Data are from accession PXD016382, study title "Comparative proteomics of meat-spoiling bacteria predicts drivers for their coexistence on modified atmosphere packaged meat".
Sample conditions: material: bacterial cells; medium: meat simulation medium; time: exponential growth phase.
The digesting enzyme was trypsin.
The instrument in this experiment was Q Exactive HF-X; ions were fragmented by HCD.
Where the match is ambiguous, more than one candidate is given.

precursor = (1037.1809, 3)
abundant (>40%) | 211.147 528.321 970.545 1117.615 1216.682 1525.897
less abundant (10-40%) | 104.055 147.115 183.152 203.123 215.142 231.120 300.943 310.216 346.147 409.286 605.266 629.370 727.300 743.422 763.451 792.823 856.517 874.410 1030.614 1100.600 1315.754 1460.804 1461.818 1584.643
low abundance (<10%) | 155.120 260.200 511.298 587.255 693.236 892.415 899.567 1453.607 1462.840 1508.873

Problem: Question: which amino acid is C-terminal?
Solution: K (lysine).

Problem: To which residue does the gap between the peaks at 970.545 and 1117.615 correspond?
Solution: Gap 147.070: phenylalanine (F), residue mass 147.068.

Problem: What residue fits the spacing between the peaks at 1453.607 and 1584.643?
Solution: The two peaks differ by 131.036; this matches methionine (M), residue mass 131.040.

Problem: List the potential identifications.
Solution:
1. VMDSTASSLSMDNNMPLVVFNLNTPGNLK, 0.99

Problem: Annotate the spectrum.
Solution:
- Imm-M, 104.055
- y1, 147.115
- int(PL-28), 183.152
- a2, 203.123
- int(PL), 211.147
- b2, 231.120
- y2, 260.200
- int(PLV), 310.216
- b3, 346.147
- int(PLVV), 409.286
- y5-17, 511.298
- y5, 528.321
- b6-18, 587.255
- b6, 605.266
- y6, 629.370
- y14^2, 763.451
- b9-18, 874.410
- b9, 892.415
- y9, 970.545
- y10, 1117.615
- y11, 1216.682
- y12, 1315.754
- b14, 1453.607
- y14-17, 1508.873
- y14, 1525.897
- b15, 1584.643